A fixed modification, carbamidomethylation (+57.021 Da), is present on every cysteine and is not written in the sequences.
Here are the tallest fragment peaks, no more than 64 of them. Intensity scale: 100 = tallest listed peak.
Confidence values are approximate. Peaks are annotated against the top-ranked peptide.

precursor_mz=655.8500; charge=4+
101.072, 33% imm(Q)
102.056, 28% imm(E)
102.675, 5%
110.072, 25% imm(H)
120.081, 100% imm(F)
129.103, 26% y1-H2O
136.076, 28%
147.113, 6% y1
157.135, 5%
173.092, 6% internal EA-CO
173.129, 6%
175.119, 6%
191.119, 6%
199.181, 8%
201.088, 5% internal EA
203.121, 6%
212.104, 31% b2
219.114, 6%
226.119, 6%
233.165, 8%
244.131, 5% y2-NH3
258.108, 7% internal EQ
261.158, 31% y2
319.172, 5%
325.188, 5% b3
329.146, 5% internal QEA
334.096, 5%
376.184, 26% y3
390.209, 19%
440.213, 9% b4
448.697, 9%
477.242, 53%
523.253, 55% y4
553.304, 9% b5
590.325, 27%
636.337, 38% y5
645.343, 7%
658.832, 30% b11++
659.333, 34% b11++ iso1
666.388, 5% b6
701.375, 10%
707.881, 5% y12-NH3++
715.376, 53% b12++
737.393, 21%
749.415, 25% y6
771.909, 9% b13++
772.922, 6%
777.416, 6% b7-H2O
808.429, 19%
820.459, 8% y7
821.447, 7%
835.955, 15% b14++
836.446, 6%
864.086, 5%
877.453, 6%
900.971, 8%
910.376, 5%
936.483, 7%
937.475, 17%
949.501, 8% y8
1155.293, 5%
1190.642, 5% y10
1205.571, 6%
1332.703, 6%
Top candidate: PNLDLLEQQHQLIQEALIFDNK picked at isotope +1 - 0.85; else anything else - 0.15
Chemical formula: C117H187N31O37
Monoisotopic mass: 2618.3704 Da
Cleavages seen: 16 of 21
Protein match: Alpha-actinin-4 (ACTN4, O43707)
Residues: 702-723
Measured neutral mass: 2619.371 Da (M+1 peak)
Order not fixed by the main ion series: P1-N2, E7-Q11

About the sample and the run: The sample originates from Homo sapiens. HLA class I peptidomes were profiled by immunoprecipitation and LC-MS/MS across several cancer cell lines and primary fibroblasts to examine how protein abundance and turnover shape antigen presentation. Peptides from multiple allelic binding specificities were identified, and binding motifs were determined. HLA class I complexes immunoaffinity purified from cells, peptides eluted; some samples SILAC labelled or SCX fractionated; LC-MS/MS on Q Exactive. Sample conditions: material: cells; extract: HLA class I bound peptides (immunoprecipitation); fraction: SCX fraction 3. For these spectra the fragmentation method was HCD.